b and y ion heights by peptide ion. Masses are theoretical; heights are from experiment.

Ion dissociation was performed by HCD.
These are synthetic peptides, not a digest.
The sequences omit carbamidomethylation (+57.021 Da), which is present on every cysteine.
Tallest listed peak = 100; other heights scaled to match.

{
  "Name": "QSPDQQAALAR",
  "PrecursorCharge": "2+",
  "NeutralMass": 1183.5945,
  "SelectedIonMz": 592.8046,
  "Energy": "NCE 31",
  "peaks": {"175.119": [14, "y(1)"],"216.098": [20, "b(2)"],"246.156": [12, "y(2)"],"313.151": [3, "b(3)"],"359.240": [12, "y(3)"],"379.219": [1, "y(7)++"],"428.178": [6, "b(4)"],"430.277": [19, "y(4)"],"485.259": [100, "y(9)++"],"501.314": [30, "y(5)"],"528.775": [10, "y(10)++"],"556.236": [2, "b(5)"],"629.373": [28, "y(6)"],"757.432": [16, "y(7)"],"872.458": [12, "y(8)"],"969.511": [53, "y(9)"],"1056.543": [3, "y(10)"]}
}

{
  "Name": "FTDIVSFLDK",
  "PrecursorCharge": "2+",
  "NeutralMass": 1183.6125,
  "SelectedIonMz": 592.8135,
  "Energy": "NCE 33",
  "peaks": {"147.113": [8, "y(1)"],"249.123": [44, "b(2)"],"262.140": [24, "y(2)"],"354.700": [1, "y(6)++"],"364.150": [50, "b(3)"],"375.224": [22, "y(3)"],"477.234": [8, "b(4)"],"522.292": [19, "y(4)"],"576.303": [3, "b(5)"],"609.324": [62, "y(5)"],"663.335": [1, "b(6)"],"708.393": [78, "y(6)"],"821.477": [31, "y(7)"],"936.504": [100, "y(8)"],"1037.551": [34, "y(9)"]}
}

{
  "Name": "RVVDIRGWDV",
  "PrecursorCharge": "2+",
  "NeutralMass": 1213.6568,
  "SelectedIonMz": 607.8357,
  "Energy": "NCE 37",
  "peaks": {"118.086": [8, "y(1)"],"233.113": [8, "y(2)"],"370.232": [9, "b(6)++"],"470.272": [100, "b(4)"],"549.296": [34, "b(9)++"],"583.356": [16, "b(5)"],"745.399": [69, "y(6)"],"959.495": [17, "y(8)"],"1058.563": [8, "y(9)"]}
}

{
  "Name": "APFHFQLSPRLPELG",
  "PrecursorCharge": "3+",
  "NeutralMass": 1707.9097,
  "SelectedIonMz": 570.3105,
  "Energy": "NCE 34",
  "peaks": {"169.097": [10, "b(2)"],"189.123": [24, "y(2)"],"316.166": [2, "b(3)"],"364.679": [5, "b(6)++"],"415.219": [2, "y(4)"],"421.221": [2, "b(7)++"],"453.224": [14, "b(4)"],"464.737": [2, "b(8)++"],"591.314": [15, "b(10)++"],"600.293": [8, "b(5)"],"647.856": [23, "b(11)++"],"696.383": [6, "b(12)++"],"728.352": [12, "b(6)"],"760.904": [100, "b(13)++"],"781.457": [32, "y(7)"],"817.446": [3, "b(14)++"],"819.444": [3, "y(14)++"],"841.436": [7, "b(7)"],"868.489": [10, "y(8)"],"928.468": [6, "b(8)"],"981.573": [4, "y(9)"]}
}

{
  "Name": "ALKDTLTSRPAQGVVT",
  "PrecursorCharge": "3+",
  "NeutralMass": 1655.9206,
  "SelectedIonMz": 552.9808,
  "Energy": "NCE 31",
  "peaks": {"120.066": [56, "y(1)"],"185.128": [5, "b(2)"],"219.134": [39, "y(2)"],"313.223": [2, "b(3)"],"321.695": [1, "b(6)++"],"372.219": [2, "b(7)++"],"428.250": [12, "b(4)"],"493.785": [5, "b(9)++"],"529.298": [6, "b(5)"],"542.311": [1, "b(10)++"],"577.830": [4, "b(11)++"],"641.859": [13, "b(12)++"],"642.382": [13, "b(6)"],"670.370": [100, "b(13)++"],"671.372": [18, "y(7)"],"719.904": [65, "b(14)++"],"743.430": [2, "b(7)"],"769.438": [13, "b(15)++"],"830.462": [1, "b(8)"],"986.563": [3, "b(9)"],"1154.653": [1, "b(11)"],"1282.711": [1, "b(12)"],"1339.733": [1, "b(13)"],"1438.801": [1, "b(14)"]}
}

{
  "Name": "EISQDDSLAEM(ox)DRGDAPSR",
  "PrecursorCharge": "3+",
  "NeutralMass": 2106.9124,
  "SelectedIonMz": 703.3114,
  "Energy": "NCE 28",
  "peaks": {"175.119": [2, "y(1)"],"243.134": [45, "b(2)"],"330.166": [5, "b(3)"],"379.699": [2, "y(7)++"],"430.241": [16, "y(4)"],"510.730": [3, "y(9)++"],"575.251": [5, "y(10)++"],"610.770": [17, "y(11)++"],"667.312": [8, "y(12)++"],"710.828": [18, "y(13)++"],"768.341": [21, "y(14)++"],"825.855": [42, "y(15)++"],"889.884": [13, "y(16)++"],"933.400": [100, "y(17)++"]}
}

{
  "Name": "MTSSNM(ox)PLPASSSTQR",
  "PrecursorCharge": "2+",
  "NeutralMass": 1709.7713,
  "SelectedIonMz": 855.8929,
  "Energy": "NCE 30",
  "peaks": {"175.119": [3, "y(1)"],"233.095": [3, "b(2)"],"303.178": [1, "y(2)"],"320.127": [1, "b(3)"],"404.225": [2, "y(3)"],"417.209": [2, "y(8)++"],"491.257": [3, "y(4)"],"521.202": [3, "b(5)"],"522.278": [1, "y(10)++"],"578.289": [5, "y(5)"],"595.795": [2, "y(11)++"],"665.321": [10, "y(6)"],"668.238": [7, "b(6)"],"736.358": [4, "y(7)"],"739.849": [1, "y(14)++"],"765.291": [1, "b(7)"],"790.373": [1, "y(15)++"],"833.411": [96, "y(8)"],"878.375": [3, "b(8)"],"946.495": [6, "y(9)"],"1043.548": [100, "y(10)"],"1190.583": [7, "y(11)"],"1304.626": [2, "y(12)"],"1391.658": [2, "y(13)"],"1478.690": [1, "y(14)"]}
}

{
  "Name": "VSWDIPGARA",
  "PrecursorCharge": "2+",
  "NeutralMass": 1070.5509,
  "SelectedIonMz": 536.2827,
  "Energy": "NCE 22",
  "peaks": {"187.108": [10, "b(2)"],"246.156": [1, "y(2)"],"292.679": [1, "y(6)++"],"317.193": [1, "y(3)"],"373.187": [1, "b(3)"],"374.215": [3, "y(4)"],"443.233": [31, "y(8)++"],"471.267": [100, "y(5)"],"486.749": [6, "y(9)++"],"488.214": [17, "b(4)"],"491.759": [2, "b(9)++"],"584.352": [12, "y(6)"],"601.298": [21, "b(5)"],"698.351": [1, "b(6)"],"699.378": [23, "y(7)"],"885.458": [21, "y(8)"],"972.490": [8, "y(9)"]}
}

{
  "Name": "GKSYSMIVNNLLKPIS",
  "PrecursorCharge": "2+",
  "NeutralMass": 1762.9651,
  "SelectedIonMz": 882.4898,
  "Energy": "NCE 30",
  "peaks": {"186.124": [26, "b(2)"],"219.134": [5, "y(2)"],"273.156": [10, "b(3)"],"316.187": [100, "y(3)"],"436.219": [8, "b(4)"],"444.282": [38, "y(4)"],"523.251": [5, "b(5)"],"547.769": [2, "b(10)++"],"557.366": [8, "y(5)"],"604.311": [2, "b(11)++"],"654.292": [10, "b(6)"],"670.450": [2, "y(6)"],"767.376": [19, "b(7)"],"773.427": [7, "b(14)++"],"829.969": [8, "b(15)++"],"866.444": [15, "b(8)"],"898.536": [10, "y(8)"],"980.487": [5, "b(9)"],"997.604": [13, "y(9)"],"1094.530": [12, "b(10)"],"1110.688": [7, "y(10)"],"1207.614": [19, "b(11)"],"1241.729": [5, "y(11)"],"1320.698": [24, "b(12)"],"1328.761": [8, "y(12)"],"1448.793": [16, "b(13)"],"1491.824": [4, "y(13)"],"1578.856": [3, "y(14)"]}
}

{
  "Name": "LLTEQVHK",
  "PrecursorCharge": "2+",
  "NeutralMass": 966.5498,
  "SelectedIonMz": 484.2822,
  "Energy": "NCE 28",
  "peaks": {"147.113": [11, "y(1)"],"227.175": [33, "b(2)"],"284.172": [11, "y(2)"],"328.223": [4, "b(3)"],"371.198": [21, "y(6)++"],"383.240": [3, "y(3)"],"427.740": [19, "y(7)++"],"457.266": [1, "b(4)"],"511.299": [5, "y(4)"],"640.341": [12, "y(5)"],"741.389": [100, "y(6)"],"821.452": [3, "b(7)"],"854.473": [12, "y(7)"]}
}